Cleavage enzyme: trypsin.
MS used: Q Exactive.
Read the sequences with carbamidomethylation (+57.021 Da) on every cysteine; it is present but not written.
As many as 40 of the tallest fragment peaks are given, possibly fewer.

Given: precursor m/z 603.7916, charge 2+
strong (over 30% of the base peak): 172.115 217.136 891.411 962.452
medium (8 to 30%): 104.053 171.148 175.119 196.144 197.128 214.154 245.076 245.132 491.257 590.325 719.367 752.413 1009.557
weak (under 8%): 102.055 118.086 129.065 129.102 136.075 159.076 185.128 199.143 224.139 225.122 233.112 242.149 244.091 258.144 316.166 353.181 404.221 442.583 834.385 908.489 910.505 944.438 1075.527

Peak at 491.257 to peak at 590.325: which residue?
The gap equals 99.068 and corresponds to valine (V), which has a residue mass of 99.068.

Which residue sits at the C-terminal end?
Arginine, R.

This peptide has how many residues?
The peptide has 12 residues.

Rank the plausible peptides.
1. MLAGDEVSAASR 99%

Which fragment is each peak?
175.119 (y1); 404.221 (y4); 491.257 (y5); 590.325 (y6); 719.367 (y7); 834.385 (y8); 891.411 (y9); 962.452 (y10); 1075.527 (y11); 245.132 (b2); 316.166 (b3); 944.438 (y10-H2O); 217.136 (a2); 129.065 (int AG); 159.076 (int SA); 185.128 (int LA); 242.149 (int LAG); 244.091 (int AGD); 245.076 (int DE); 258.144 (int VSA); 102.055 (imm. E); 104.053 (imm. M)

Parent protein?
DNA repair protein RecN (HMPREF9195_01881, A0AA87NKW4, Treponema medium), residues 538 to 549.

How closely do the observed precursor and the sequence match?
Computed m/z 603.7928, giving -2.0 ppm error.